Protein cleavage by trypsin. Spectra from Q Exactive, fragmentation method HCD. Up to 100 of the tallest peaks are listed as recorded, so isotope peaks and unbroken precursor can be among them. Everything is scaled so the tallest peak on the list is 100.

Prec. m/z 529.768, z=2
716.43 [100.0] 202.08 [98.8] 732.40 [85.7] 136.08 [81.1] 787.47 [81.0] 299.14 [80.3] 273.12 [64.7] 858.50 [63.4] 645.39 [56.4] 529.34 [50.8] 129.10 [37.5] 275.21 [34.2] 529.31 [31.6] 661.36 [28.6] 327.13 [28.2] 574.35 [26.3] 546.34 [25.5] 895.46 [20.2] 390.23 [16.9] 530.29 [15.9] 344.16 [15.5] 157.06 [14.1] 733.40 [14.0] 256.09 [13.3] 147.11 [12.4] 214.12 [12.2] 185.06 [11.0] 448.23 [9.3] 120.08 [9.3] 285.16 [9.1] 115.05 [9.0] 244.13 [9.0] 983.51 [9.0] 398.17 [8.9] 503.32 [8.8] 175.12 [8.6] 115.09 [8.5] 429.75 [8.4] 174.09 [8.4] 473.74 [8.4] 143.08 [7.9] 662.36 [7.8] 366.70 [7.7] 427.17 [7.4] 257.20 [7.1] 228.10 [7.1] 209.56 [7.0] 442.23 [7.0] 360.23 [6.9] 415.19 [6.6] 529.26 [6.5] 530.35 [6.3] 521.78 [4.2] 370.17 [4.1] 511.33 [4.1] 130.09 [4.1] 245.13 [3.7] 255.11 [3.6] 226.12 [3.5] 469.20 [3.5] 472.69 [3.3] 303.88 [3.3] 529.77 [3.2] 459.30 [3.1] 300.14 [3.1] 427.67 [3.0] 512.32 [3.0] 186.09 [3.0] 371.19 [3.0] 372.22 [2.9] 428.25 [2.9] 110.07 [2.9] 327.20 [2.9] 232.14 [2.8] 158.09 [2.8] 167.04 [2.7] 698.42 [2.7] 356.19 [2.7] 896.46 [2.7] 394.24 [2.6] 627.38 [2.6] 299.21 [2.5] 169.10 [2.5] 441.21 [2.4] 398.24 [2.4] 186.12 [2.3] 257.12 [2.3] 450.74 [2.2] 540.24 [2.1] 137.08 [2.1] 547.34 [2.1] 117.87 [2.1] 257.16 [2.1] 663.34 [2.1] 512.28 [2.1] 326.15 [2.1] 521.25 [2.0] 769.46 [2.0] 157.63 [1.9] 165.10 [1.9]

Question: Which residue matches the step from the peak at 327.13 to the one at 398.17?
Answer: Gap: 71.04 | Match: alanine (A) | Residue mass: 71.04

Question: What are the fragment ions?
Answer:
* 175.12 = y(1)+ +R
* 232.14 = y(2)+ +G
* 360.23 = y(3)+ +K
* 459.30 = y(4)+ +V
* 546.34 = y(5)+ +S
* 661.36 = y(6)+ +D
* 732.40 = y(7)+ +A
* 366.70 = y(7)++
* 895.46 = y(8)+ +Y
* 448.23 = y(8)++
* 327.13 = b(2)+ +YY
* 398.17 = b(3)+ +A
* 158.09 = y(1)-NH3+
* 299.14 = a(2)+
* 370.17 = a(3)+
* 521.25 = parent-NH3++
* 529.77 = parent++
* 372.22 = int. SVKG
* 136.08 = imm(Y)
* 137.08 = imm(Y) isotope
* 300.14 = a(2)+ isotope
* 547.34 = y(5)+ isotope
* 662.36 = y(6)+ isotope
* 733.40 = y(7)+ isotope
* 896.46 = y(8)+ isotope

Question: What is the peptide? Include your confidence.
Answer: YYADSVKGR
ID confidence: 0.99
Further peaks fit a co-eluting peptide: SNAAAAALDKK, 2+, precursor 530.29. Ions: y(1)+ 147.11, b(2)+ 202.08, b(3)+ 273.12, y(2)+ 275.21, b(4)+ 344.16, y(3)+ 390.23, b(5)+ 415.19, y(4)+ 503.32, y(5)+ 574.35, y(6)+ 645.39, y(7)+ 716.43, y(8)+ 787.47, y(9)+ 858.50